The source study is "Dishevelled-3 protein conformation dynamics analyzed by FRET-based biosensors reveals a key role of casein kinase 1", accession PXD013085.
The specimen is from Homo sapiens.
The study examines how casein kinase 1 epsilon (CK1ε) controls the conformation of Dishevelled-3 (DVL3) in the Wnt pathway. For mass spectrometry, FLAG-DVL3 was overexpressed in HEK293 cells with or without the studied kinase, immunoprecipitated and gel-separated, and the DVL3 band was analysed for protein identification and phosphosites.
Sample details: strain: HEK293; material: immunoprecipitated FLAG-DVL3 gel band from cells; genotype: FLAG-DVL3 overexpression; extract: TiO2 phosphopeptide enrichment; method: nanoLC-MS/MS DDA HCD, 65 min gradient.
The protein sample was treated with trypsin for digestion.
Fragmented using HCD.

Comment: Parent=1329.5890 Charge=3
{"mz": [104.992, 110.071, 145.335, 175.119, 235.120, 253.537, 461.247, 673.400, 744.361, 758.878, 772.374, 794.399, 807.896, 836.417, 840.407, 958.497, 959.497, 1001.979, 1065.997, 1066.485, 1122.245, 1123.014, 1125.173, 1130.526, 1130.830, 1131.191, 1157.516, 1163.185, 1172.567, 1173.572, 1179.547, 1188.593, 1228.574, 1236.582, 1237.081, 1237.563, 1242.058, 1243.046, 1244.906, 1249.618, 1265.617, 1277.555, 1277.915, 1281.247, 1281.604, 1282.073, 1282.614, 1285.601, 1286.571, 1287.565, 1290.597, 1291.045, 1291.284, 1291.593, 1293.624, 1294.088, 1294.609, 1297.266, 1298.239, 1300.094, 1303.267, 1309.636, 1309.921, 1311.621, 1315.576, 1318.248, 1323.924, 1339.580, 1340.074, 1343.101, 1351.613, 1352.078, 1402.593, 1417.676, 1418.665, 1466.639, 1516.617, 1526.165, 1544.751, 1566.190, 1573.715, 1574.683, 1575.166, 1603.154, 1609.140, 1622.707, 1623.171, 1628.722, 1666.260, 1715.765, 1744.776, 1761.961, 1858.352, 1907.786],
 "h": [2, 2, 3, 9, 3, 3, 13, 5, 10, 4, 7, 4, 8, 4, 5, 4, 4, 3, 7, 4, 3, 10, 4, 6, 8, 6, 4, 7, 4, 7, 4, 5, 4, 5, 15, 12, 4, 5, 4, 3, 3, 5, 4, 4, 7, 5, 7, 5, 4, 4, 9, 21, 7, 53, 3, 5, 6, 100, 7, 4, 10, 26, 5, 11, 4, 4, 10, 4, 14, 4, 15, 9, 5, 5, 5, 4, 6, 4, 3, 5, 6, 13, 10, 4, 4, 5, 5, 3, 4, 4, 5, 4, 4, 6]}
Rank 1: TGGIGDSRPPSFHPHAGGGSQENLDNDTETDS(ph)LVSAQR
Assignment confidence: 75%
Alternatives: TGGIGDSRPPSFHPHAGGGSQENLDNDTET(ph)DSLVSAQR [10%]; anything else [15%]
Protein: Segment polarity protein dishevelled homolog DVL-3 (DVL3, Q92997); Position in protein: 106-143; Precursor neutral mass: 3985.745 Da
Fragment annotation (first sequence): 175.119 y(1) +R | 461.247 y(4) +SAQ | 673.400 y(6) +LV | 840.407 y(7) +S(ph) | 1286.571 y(11) | 1291.045 y(24)^2 | 1339.580 y(25)^2 +P | 744.361 b(8) | 1172.567 b(12) | 1309.636 b(13) +H | 772.374 b(15)^2 +PH | 807.896 b(16)^2 +A | 836.417 b(17)^2 +G | 1236.582 b(25)^2 | 958.497 y(9)-98 | 1188.593 y(11)-98 | 1417.676 y(13)-98 | 1242.058 y(24)-98^2 | 1290.597 y(25)-98^2 | 1516.617 y(28)-17^2 | 1323.924 p-17^3 | 110.071 immonium H | 959.497 y(9)-98 13C | 1287.565 y(11) 13C | 1340.074 y(25)^2 13C